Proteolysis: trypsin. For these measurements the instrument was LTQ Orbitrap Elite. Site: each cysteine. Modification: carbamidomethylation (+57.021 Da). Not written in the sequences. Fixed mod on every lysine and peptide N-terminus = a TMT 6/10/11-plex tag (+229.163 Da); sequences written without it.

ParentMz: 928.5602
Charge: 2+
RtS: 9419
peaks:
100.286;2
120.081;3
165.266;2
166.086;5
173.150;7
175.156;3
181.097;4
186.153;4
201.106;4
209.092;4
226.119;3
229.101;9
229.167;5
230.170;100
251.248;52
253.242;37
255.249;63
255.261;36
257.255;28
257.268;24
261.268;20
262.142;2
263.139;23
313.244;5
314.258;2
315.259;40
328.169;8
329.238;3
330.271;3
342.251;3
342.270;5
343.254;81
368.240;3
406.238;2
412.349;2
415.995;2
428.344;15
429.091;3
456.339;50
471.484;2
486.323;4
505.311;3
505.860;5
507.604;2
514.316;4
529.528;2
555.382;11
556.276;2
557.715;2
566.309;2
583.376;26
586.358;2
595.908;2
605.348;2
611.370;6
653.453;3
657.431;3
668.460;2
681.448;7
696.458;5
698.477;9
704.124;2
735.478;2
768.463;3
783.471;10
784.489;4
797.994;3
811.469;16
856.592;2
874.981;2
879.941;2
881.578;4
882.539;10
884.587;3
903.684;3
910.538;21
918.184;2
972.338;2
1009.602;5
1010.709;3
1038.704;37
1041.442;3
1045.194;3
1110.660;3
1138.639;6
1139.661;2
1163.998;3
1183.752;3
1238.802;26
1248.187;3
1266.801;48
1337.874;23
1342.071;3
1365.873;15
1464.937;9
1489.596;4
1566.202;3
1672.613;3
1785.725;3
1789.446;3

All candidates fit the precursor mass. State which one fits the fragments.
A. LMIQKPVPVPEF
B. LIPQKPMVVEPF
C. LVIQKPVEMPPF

LIPQKPMVVEPF, labeled B. The matched b and y ions number 4 for A, 9 for B and 4 for C.

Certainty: 99%
Assignments: 230.170 tag ion | 343.254 b1 | 456.339 b2 | 1266.801 b7 | 315.259 a1 | 1038.704 b5 | 1238.802 a7 | 583.376 internal PQK | 263.139 y2 | 1337.874 a8 | 910.538 internal PQKPMV | 811.469 internal PQKPM | 428.344 a2 | 1365.873 b8 | 1464.937 b9 | 328.169 internal PMV | 681.448 b4 | 696.458 internal IPQK | 166.086 y1 | 1010.709 a5 | 653.453 a4 | 120.081 Imm-F | 586.358 internal KPM | 556.276 internal PMVVE